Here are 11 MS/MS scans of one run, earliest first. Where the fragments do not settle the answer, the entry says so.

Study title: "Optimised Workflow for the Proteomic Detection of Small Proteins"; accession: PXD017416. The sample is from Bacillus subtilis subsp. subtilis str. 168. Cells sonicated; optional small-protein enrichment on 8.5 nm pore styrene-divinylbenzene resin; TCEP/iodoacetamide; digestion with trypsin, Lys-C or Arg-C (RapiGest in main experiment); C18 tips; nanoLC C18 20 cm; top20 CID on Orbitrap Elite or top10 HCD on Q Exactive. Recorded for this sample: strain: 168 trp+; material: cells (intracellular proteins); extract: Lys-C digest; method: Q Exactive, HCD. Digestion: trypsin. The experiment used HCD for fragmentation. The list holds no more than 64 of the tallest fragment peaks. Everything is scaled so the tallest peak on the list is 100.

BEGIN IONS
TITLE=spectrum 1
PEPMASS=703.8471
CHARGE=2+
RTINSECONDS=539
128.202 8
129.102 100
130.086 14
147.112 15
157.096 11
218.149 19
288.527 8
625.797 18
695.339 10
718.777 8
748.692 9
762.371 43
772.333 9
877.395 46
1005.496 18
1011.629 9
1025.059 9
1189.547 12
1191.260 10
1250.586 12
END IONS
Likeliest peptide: GVGSTKN[Deamidated]GRDSEAK, highly likely
Molecular formula: C55H95N19O24 | Theoretical neutral mass: 1405.6797 Da | Order not shown by the fragments: G1-V2, G3-T5, G8-E12
Fragment assignments:
| m/z | ion |
|---|---|
| 129.102 | a2 |
| 877.395 | y8 |
| 762.371 | y7 |
| 218.149 | y2 |
| 1005.496 | y9 |
| 625.797 | y12++ |
| 147.112 | y1 |
| 130.086 | y1-NH3 |
| 1189.547 | b12 |
| 1250.586 | y12 |
| 157.096 | b2 |

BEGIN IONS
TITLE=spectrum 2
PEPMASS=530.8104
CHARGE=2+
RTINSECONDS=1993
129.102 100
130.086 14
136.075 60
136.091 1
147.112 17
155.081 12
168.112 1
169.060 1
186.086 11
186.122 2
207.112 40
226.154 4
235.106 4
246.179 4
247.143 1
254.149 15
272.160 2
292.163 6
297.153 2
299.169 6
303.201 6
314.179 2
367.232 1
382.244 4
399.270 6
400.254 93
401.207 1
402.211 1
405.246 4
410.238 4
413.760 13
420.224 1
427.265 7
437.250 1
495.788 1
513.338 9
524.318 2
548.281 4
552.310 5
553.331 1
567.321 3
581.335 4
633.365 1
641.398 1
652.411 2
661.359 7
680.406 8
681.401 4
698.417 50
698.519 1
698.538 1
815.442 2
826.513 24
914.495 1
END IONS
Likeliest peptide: AYKGQIPGVK, almost certain
Molecular formula: C49H81N13O13 | Theoretical neutral mass: 1059.6077 Da | Cleavage: one end was not made by the enzyme | Order not shown by the fragments: A1-Y2
Fragment assignments:
| m/z | ion |
|---|---|
| 129.102 | y1-H2O |
| 400.254 | y4 |
| 136.075 | imm. Y |
| 698.417 | y7 |
| 207.112 | a2 |
| 826.513 | y8 |
| 147.112 | y1 |
| 254.149 | internal PGV |
| 130.086 | y1-NH3 |
| 413.760 | y8++ |
| 155.081 | internal PG |
| 186.086 | internal GQ |
| 513.338 | y5 |
| 427.265 | internal KGQI |
| 661.359 | b6 |
| 299.169 | internal GQI |
| 303.201 | y3 |
| 292.163 | internal YK |
| 382.244 | y4-H2O |
| 246.179 | y2 |
| 235.106 | b2 |
| 405.246 | y8-NH3++ |
| 548.281 | b5 |
| 186.122 | internal KG |
| 815.442 | b8 |
| 314.179 | internal KGQ |
| 641.398 | y6 |
| 402.211 | b4-H2O |
| 367.232 | internal IPGV |
| 420.224 | b4 |
| 633.365 | a6 |

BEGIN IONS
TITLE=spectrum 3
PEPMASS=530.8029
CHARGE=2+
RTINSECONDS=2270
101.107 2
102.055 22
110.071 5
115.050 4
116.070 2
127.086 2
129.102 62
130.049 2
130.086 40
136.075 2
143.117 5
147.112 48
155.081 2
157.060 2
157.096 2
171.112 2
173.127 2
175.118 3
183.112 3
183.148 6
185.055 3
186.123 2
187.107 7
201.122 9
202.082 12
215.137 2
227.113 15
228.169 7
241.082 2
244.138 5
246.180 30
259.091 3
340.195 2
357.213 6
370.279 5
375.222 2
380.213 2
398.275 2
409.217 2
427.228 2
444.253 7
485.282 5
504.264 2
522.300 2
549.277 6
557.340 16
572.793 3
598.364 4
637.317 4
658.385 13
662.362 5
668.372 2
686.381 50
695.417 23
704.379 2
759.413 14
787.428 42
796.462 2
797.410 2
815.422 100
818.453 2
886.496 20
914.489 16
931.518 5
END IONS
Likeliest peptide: SRISIEEVK, almost certain
Molecular formula: C45H81N13O16 | Theoretical neutral mass: 1059.5924 Da | Order not shown by the fragments: S1-R2
Fragment assignments:
| m/z | ion |
|---|---|
| 815.422 | b7 |
| 129.102 | y1-H2O |
| 686.381 | b6 |
| 147.112 | y1 |
| 787.428 | a7 |
| 130.086 | y1-NH3 |
| 246.180 | y2 |
| 102.055 | imm. E |
| 886.496 | a8 |
| 557.340 | b5 |
| 914.489 | b8 |
| 227.113 | b2-NH3 |
| 658.385 | a6 |
| 201.122 | internal IS |
| 444.253 | b4 |
| 228.169 | y2-H2O |
| 357.213 | y3-H2O |
| 244.138 | b2 |
| 259.091 | internal EE |
| 183.112 | internal IS-H2O |
| 704.379 | y6 |
| 173.127 | internal IS-CO |
| 241.082 | internal EE-H2O |
| 668.372 | b6-H2O |
| 797.410 | b7-H2O |
| 340.195 | b3-NH3 |
| 101.107 | imm. K |
| 427.228 | b4-NH3 |
| 375.222 | y3 |
| 504.264 | y4 |

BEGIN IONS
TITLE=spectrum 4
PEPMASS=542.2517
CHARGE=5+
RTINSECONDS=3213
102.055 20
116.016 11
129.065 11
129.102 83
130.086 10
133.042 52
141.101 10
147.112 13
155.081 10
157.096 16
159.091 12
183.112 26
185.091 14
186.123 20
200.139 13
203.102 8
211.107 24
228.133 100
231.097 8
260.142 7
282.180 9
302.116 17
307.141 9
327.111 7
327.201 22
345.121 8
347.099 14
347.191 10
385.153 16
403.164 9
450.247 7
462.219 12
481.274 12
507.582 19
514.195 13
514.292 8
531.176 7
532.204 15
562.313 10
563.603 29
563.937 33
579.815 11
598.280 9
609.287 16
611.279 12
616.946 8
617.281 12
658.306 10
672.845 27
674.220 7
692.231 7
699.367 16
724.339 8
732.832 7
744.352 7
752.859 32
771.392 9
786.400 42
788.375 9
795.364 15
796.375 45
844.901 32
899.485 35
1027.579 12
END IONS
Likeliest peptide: LNVPGM[Oxidation]TEC[Carbamidomethyl]PSC[Carbamidomethyl]GEMKLSHRVC[Carbamidomethyl]K at M+1, almost certain
Molecular formula: C109H184N34O36S5 | Theoretical neutral mass: 2705.2216 Da | Order not shown by the fragments: L1-N2, P4-G5, M6-E8, G13-E14, R20-V21
Fragment assignments:
| m/z | ion |
|---|---|
| 228.133 | b2 |
| 129.102 | y1-H2O |
| 133.042 | imm. C(cam) |
| 796.375 | y13++ |
| 786.400 | y6 |
| 899.485 | y7 |
| 563.937 | y14+++ 13C |
| 752.859 | y12++ |
| 844.901 | y14++ |
| 563.603 | y14+++ |
| 672.845 | y11++ |
| 211.107 | b2-NH3 |
| 327.201 | b3 |
| 102.055 | imm. E |
| 302.116 | internal PGM[Oxidation] |
| 157.096 | internal PS-CO |
| 699.367 | y5 |
| 532.204 | internal PGM[Oxidation]TE |
| 185.091 | internal PS |
| 347.099 | internal C[Carbamidomethyl]GE |
| 200.139 | a2 |
| 147.112 | y1 |
| 611.279 | b6-NH3 |
| 617.281 | y15+++ 13C |
| 481.274 | b5 |
| 1027.579 | y8 |
| 579.815 | y9++ |
| 130.086 | y1-NH3 |
| 155.081 | internal PG |
| 562.313 | y4 |
| 307.141 | y2 |
| 403.164 | internal PGM[Oxidation]T |
| 616.946 | y15+++ |
| 203.102 | internal TE-CO |
| 514.292 | y8++ |
| 231.097 | internal TE |
| 345.121 | internal C[Carbamidomethyl]PS |
| 327.111 | internal C[Carbamidomethyl]PS-H2O |
| 260.142 | internal MK |
| 692.231 | internal PGM[Oxidation]TEC[Carbamidomethyl] |
| 744.352 | y12-NH3++ |
| 450.247 | y7++ |

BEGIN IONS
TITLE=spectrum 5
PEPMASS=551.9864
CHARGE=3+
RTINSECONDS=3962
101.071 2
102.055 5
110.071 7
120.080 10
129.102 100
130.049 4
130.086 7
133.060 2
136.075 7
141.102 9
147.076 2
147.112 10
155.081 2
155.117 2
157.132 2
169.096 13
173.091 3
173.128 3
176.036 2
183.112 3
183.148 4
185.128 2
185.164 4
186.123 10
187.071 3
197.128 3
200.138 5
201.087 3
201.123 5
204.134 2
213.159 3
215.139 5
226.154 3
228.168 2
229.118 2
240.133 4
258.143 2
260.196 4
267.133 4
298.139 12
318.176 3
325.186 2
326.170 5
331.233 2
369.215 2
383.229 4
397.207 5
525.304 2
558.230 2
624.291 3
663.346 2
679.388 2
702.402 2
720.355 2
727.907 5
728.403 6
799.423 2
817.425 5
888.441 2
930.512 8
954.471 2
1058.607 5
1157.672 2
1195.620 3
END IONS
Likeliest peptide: AKPAEVKIDEELALK, almost certain
Molecular formula: C74H128N18O24 | Theoretical neutral mass: 1652.9349 Da | Cleavage: one end was not made by the enzyme | Order not shown by the fragments: A1-K2, P3-E5, E10-L12
Fragment assignments:
| m/z | ion |
|---|---|
| 129.102 | y1-H2O |
| 147.112 | y1 |
| 930.512 | y8 |
| 130.086 | y1-NH3 |
| 728.403 | y13++ 13C |
| 727.907 | y13++ |
| 817.425 | y7 |
| 1058.607 | y9 |
| 102.055 | imm. E |
| 200.138 | b2 |
| 260.196 | y2 |
| 240.133 | b5-H2O++ |
| 183.112 | b2-NH3 |
| 1157.672 | y10 |
| 331.233 | y3 |
| 799.423 | y7-H2O |
| 702.402 | y6 |

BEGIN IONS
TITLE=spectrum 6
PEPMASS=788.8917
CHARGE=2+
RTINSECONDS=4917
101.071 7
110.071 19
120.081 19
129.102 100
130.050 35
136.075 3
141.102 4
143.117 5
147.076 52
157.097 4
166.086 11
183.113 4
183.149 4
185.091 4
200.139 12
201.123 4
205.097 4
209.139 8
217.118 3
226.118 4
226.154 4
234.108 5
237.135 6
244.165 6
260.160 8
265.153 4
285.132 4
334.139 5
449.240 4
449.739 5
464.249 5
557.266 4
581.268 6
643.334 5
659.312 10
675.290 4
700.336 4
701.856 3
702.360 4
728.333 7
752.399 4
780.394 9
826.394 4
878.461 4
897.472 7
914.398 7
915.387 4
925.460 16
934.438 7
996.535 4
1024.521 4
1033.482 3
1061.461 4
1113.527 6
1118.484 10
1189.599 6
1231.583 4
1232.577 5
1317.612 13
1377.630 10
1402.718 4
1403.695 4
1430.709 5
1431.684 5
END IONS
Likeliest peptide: AKGGTEVHFGEFGIQ, more likely than not
Fragment assignments:
| m/z | ion |
|---|---|
| 147.076 | y1 |
| 130.050 | y1-NH3 |
| 110.071 | imm. H |
| 120.081 | imm. F |
| 1317.612 | b13 |
| 200.139 | b2 |
| 659.312 | b13++ |
| 1377.630 | y13 |
| 780.394 | b8 |
| 209.139 | internal VH-CO |
| 260.160 | y2 |
| 934.438 | y8 |
| 101.071 | imm. Q |
| 1113.527 | b11 |
| 237.135 | internal VH |
| 643.334 | b7 |
| 334.139 | internal FGE |
| 1430.709 | b14 |
| 464.249 | y4 |
| 557.266 | b11++ |
| 183.113 | b2-NH3 |
| 205.097 | internal FG |
| 285.132 | internal HF |
| 752.399 | a8 |

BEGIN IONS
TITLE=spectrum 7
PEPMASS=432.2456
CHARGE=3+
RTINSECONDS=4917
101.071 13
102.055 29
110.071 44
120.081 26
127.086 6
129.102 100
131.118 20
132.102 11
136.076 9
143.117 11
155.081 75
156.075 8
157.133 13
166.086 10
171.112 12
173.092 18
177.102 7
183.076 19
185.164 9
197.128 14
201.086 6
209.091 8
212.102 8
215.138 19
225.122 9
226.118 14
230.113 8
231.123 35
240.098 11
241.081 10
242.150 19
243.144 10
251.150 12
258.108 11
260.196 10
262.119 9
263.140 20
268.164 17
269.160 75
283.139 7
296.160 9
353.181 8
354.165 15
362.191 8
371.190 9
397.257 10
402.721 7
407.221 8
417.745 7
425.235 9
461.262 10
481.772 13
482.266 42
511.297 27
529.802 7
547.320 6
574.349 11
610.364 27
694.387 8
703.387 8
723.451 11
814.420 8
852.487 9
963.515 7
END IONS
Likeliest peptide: EALQELVNKHL at M+1, almost certain
Molecular formula: C57H96N16O18 | Theoretical neutral mass: 1292.7089 Da | Order not shown by the fragments: E1-A2, L3-Q4
Fragment assignments:
| m/z | ion |
|---|---|
| 269.160 | y2 |
| 110.071 | imm. H |
| 482.266 | y8-NH3++ |
| 102.055 | a1 |
| 610.364 | y5 |
| 511.297 | y4 |
| 183.076 | b2-H2O |
| 173.092 | a2 |
| 101.071 | imm. Q |
| 481.772 | y8-H2O++ |
| 251.150 | y2-H2O |
| 132.102 | y1 |
| 723.451 | y6 |
| 397.257 | y3 |
| 852.487 | y7 |
| 371.190 | internal LQE |
| 296.160 | b3-H2O |
| 353.181 | internal LQE-H2O |
| 963.515 | y8-NH3 |
| 417.745 | y7-H2O++ |
| 201.086 | b2 |
| 547.320 | y9++ |

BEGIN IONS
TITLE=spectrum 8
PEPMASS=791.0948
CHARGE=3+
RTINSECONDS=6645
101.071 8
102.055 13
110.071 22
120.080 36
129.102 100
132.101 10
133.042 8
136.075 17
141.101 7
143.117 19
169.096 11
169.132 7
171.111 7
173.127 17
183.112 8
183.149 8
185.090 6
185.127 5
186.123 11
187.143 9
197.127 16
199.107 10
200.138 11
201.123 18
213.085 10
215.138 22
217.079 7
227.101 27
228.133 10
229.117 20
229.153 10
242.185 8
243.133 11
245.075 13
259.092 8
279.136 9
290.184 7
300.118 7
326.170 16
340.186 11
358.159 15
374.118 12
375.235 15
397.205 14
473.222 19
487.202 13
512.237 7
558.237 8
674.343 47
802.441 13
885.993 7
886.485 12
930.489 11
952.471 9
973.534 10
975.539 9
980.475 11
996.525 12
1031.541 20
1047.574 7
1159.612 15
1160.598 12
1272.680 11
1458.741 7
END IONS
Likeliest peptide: IDEELALKWLQTGAKPSDTVR at M+1, almost certain
Molecular formula: C105H172N28O34 | Theoretical neutral mass: 2369.2591 Da | Order not shown by the fragments: I1-D2, A6-W9, G13-A14, P16-D18, T19-R21
Fragment assignments:
| m/z | ion |
|---|---|
| 674.343 | y6 |
| 229.117 | b2 |
| 1031.541 | y10 |
| 201.123 | a2 |
| 1159.612 | y11 |
| 375.235 | y3 |
| 358.159 | b3 |
| 102.055 | imm. E |
| 802.441 | y7 |
| 487.202 | b4 |
| 374.118 | internal DEE |
| 1272.680 | y12 |
| 930.489 | y9 |
| 101.071 | imm. Q |
| 300.118 | internal PSD |
| 885.993 | y16++ |

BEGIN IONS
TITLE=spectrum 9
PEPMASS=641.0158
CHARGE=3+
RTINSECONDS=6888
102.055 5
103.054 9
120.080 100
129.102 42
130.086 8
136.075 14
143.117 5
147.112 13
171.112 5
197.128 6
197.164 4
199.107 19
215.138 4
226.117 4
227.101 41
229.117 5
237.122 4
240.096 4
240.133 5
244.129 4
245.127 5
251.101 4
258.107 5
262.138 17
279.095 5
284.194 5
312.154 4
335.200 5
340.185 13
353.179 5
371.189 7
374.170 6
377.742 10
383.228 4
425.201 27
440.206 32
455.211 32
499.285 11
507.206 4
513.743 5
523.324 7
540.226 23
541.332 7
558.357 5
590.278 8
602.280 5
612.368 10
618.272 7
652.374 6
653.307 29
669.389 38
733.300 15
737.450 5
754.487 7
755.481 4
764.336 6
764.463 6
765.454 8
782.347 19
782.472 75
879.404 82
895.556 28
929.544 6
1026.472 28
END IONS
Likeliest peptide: LGIKEQLIFPEIDYDK, almost certain
Molecular formula: C90H141N19O27 | Theoretical neutral mass: 1920.0244 Da | Cleavage: one end was not made by the enzyme | Order not shown by the fragments: L1-G2, K4-E5
Fragment assignments:
| m/z | ion |
|---|---|
| 120.080 | imm. F |
| 879.404 | y7 |
| 782.472 | b7 |
| 129.102 | y1-H2O |
| 227.101 | internal PE |
| 669.389 | b6 |
| 455.211 | internal PEID |
| 440.206 | y7++ |
| 653.307 | y5 |
| 895.556 | b8 |
| 1026.472 | y8 |
| 425.201 | y3 |
| 540.226 | y4 |
| 782.347 | y6 |
| 199.107 | internal PE-CO |
| 262.138 | y2 |
| 733.300 | internal PEIDYD |
| 136.075 | imm. Y |
| 147.112 | y1 |
| 340.185 | internal PEI |
| 499.285 | internal IKEQ |
| 130.086 | y1-NH3 |
| 541.332 | b5 |
| 523.324 | b5-H2O |
| 371.189 | internal EQL |
| 618.272 | internal PEIDY |
| 374.170 | internal FPE |
| 764.463 | b7-H2O |
| 764.336 | y6-H2O |
| 102.055 | imm. E |
| 171.112 | b2 |
| 229.117 | internal ID |
| 258.107 | internal EQ |
| 353.179 | internal EQL-H2O |
| 284.194 | b3 |
| 143.117 | a2 |
| 279.095 | internal DY |
| 335.200 | b6++ |
| 513.743 | y8++ |
| 245.127 | internal FP |
| 240.096 | internal EQ-H2O |
| 251.101 | internal DY-CO |
| 507.206 | internal IDYD |
| 244.129 | y2-H2O |
| 383.228 | b7-NH3++ |

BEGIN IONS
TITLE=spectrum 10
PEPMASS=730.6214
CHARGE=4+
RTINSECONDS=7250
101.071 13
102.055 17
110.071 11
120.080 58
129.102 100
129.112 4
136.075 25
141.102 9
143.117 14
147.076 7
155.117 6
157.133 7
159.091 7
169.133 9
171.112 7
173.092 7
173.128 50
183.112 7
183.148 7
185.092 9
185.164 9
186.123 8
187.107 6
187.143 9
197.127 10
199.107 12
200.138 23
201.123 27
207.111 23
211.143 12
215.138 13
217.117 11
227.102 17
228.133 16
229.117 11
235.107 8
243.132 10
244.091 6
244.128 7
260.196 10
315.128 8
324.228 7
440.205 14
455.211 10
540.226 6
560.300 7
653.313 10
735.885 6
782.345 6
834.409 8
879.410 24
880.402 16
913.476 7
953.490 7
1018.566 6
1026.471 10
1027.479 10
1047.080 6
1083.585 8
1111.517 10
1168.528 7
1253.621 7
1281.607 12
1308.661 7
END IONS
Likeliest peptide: SFDGRGNYTLGIKEQLIFPEIDYDK at M+1, highly likely
Molecular formula: C133H200N32O42 | Theoretical neutral mass: 2917.4498 Da | Order not shown by the fragments: S1-F2, D3-L10, K13-I17, D22-K25
Fragment assignments:
| m/z | ion |
|---|---|
| 129.102 | y1-H2O |
| 120.080 | imm. F |
| 136.075 | imm. Y |
| 879.410 | y7 |
| 207.111 | a2 |
| 102.055 | imm. E |
| 440.205 | y7++ |
| 101.071 | imm. Q |
| 1281.607 | b12 |
| 455.211 | internal PEID |
| 653.313 | y5 |
| 1111.517 | b10 |
| 1027.479 | y8 13C |
| 1026.471 | y8 |
| 235.107 | b2 |
| 1168.528 | b11 |
| 1253.621 | a12 |
| 244.128 | y2-H2O |
| 540.226 | y4 |
| 782.345 | y6 |
| 129.112 | imm. R |

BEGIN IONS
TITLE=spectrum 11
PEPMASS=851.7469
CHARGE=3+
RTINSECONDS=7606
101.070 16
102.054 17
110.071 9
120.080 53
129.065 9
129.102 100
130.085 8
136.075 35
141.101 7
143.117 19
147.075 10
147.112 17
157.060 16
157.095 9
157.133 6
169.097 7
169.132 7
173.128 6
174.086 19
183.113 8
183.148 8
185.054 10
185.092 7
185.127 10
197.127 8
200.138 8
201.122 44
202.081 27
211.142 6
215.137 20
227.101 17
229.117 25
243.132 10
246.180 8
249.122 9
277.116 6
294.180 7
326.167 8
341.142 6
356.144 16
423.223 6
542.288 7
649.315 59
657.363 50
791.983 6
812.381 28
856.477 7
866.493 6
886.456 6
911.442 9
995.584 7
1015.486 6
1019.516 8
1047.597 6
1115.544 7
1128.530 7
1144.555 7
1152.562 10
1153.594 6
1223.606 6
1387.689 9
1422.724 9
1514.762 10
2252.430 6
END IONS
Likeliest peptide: NSSASYEEAVKYALQVYPEEFK at M+1, highly likely
Molecular formula: C116H170N26O39 | Theoretical neutral mass: 2551.2118 Da | Order not shown by the fragments: N1-S2, S3-V10, K11-Y12, A13-Q15, P18-E19
Fragment assignments:
| m/z | ion |
|---|---|
| 129.102 | y1-H2O |
| 649.315 | y5 |
| 120.080 | imm. F |
| 136.075 | imm. Y |
| 812.381 | y6 |
| 202.081 | b2 |
| 174.086 | a2 |
| 147.112 | y1 |
| 102.054 | imm. E |
| 101.070 | imm. Q |
| 356.144 | internal PEE |
| 1514.762 | y12 |
| 185.054 | b2-NH3 |
| 911.442 | y7 |
| 130.085 | y1-NH3 |
| 294.180 | y2 |
| 1223.606 | y10 |
| 423.223 | y3 |